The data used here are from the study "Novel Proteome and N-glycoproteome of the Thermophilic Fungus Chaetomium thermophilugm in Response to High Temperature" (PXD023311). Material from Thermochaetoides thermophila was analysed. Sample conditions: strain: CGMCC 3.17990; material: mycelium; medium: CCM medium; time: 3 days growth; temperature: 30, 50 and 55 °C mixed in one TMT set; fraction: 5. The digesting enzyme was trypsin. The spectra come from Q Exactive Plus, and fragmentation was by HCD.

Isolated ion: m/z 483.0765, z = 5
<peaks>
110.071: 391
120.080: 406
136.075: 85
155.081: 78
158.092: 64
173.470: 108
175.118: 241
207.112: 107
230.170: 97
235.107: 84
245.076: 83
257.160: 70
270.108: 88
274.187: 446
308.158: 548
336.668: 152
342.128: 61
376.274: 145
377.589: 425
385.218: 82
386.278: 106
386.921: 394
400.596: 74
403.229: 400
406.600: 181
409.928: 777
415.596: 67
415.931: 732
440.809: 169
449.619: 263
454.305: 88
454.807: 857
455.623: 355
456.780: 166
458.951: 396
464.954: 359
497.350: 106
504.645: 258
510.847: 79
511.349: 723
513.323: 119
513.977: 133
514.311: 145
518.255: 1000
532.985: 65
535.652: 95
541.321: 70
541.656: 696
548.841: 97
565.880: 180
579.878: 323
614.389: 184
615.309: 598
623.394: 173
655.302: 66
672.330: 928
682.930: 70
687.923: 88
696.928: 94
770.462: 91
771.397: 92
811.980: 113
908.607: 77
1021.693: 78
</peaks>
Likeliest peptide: [TMT6plex]-K[TMT6plex]ALHLHSFFTVGPDEVR (0.99)
Modifications: a TMT 6/10/11-plex tag on the N-terminus and a TMT 6/10/11-plex tag on K1; Elemental formula: C106[13C]8H177N27[15N]2O28; Mass error: -2.7 ppm; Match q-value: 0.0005
Matched peaks:
110.071	imm H
120.080	imm F
155.081	int GP
158.092	y1-NH3
175.118	y1
207.112	int SF-CO
230.170	cleaved tag
235.107	int SF
245.076	int DE
257.160	y2-NH3
270.108	int GPD
274.187	y2
308.158	y5++
336.668	y6++
342.128	int PDE
385.218	y3-H2O
386.278	b3++
386.921	b6+++
403.229	y3
415.931	b7+++
454.807	b4++
464.954	b8+++
511.349	b5++
513.977	b9+++
514.311	b9+++ isotope
518.255	y4
579.878	b6++
614.389	b7-H2O++
615.309	y5
623.394	b7++
655.302	y6-NH3
672.330	y6
687.923	b8-H2O++
696.928	b8++
770.462	b9++
771.397	y7
811.980	b10-H2O++
908.607	b4
1021.693	b5